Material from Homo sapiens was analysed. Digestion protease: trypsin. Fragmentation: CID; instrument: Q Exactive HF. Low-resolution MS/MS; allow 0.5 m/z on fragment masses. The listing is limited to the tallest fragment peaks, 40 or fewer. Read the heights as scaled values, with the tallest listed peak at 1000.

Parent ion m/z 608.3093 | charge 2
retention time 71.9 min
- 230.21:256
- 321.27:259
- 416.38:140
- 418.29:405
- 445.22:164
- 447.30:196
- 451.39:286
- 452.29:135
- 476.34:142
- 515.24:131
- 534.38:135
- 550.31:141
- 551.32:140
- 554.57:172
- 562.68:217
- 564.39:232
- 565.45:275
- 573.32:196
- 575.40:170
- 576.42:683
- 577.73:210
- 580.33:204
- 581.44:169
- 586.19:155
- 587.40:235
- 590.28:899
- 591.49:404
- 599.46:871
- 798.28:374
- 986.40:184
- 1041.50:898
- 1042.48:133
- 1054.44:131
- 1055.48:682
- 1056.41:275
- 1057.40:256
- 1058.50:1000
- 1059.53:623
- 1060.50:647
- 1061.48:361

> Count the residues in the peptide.
Its length is 7 residues.

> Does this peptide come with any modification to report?
Modified: yes (a TMTpro tag on the N-terminus and carbamidomethylation on C4).

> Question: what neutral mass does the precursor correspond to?
Evaluating 2 × (m/z − 1.00728) gives 1214.604 Da.

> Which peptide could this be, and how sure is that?
[+304.2071]-LFNC[+57.0215]SDR
Estimated probability: 85%
Other contenders: none found

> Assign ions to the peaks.
b1 = 418.29 | b2 = 565.45 | parent-H2O++ = 599.46 | y6 = 798.28 | b6 = 1041.50 | b6 isotope = 1042.48

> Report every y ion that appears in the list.
y6.